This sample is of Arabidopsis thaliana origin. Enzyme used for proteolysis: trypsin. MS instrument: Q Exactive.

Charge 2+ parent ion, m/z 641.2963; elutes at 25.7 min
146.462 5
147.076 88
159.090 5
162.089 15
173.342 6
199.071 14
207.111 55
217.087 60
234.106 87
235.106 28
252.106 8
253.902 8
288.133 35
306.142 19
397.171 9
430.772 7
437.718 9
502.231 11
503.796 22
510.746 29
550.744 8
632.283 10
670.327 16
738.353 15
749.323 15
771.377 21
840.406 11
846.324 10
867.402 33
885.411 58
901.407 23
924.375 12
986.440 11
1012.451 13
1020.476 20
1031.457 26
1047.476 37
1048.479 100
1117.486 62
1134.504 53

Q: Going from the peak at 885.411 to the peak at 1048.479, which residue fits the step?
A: Gap: 163.068 | Match: tyrosine (Y) | Residue mass: 163.063

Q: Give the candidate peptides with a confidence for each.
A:
1. FSALNHTNYSQ (99%)

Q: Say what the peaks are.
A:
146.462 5 ?
147.076 88 y1
159.090 5 ?
162.089 15 ?
173.342 6 ?
199.071 14 ?
207.111 55 a2
217.087 60 ?
234.106 87 y2
235.106 28 b2
252.106 8 NH internal
253.902 8 ?
288.133 35 b3-18
306.142 19 b3
397.171 9 y3
430.772 7 ?
437.718 9 ?
502.231 11 ?
503.796 22 ?
510.746 29 ?
550.744 8 ?
632.283 10 prec-18(2+)
670.327 16 b6
738.353 15 ?
749.323 15 y6
771.377 21 b7
840.406 11 ?
846.324 10 y7-17
867.402 33 b8-18
885.411 58 b8
901.407 23 ?
924.375 12 ?
986.440 11 ?
1012.451 13 ?
1020.476 20 a9
1031.457 26 b9-17
1047.476 37 y9
1048.479 100 b9
1117.486 62 b10-18
1134.504 53 y10

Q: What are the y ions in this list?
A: y1, y2, y3, y6, y9 and y10.

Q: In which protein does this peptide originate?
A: Acetyl-CoA carboxylase 2 (ACC2, F4I1L3), residues 1083 to 1093; it is shared, with other genes numbering 4.